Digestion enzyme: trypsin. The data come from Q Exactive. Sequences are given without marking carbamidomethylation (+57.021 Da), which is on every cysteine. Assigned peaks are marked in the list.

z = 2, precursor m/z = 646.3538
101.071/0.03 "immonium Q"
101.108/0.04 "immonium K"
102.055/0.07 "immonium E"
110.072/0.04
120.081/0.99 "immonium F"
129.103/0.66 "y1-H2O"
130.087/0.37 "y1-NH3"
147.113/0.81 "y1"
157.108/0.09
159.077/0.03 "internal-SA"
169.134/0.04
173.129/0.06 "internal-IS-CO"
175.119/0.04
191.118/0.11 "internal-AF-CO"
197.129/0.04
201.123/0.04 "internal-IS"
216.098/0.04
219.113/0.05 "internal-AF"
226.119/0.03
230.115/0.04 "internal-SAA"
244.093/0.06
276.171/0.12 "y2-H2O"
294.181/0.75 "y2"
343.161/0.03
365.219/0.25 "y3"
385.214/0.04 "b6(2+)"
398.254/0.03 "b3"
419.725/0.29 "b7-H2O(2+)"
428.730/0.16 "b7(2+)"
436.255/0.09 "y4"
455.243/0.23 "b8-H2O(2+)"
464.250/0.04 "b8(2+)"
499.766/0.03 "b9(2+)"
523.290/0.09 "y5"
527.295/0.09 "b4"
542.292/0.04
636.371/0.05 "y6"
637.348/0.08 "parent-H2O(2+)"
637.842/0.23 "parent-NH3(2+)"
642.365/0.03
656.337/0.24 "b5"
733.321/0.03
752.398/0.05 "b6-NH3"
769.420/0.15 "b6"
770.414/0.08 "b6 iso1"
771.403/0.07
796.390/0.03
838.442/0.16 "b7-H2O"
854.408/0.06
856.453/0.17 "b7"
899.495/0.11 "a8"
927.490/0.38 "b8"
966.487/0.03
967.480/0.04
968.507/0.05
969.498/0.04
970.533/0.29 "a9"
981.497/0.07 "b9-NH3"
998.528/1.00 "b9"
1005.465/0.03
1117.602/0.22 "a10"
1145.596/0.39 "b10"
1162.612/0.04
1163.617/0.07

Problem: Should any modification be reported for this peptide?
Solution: None to report.

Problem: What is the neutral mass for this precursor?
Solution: 1290.693 Da, where the mass equals 2 times (m/z − 1.00728).

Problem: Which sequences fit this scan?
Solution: RQIEEISAAFK (very strong)

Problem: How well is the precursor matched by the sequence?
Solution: Error in ppm: -0.1 (calculated m/z 646.3539).

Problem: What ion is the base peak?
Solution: The m/z 998.528 peak is b9, meaning the first 9 residues (RQIEEISAA), charge 1+.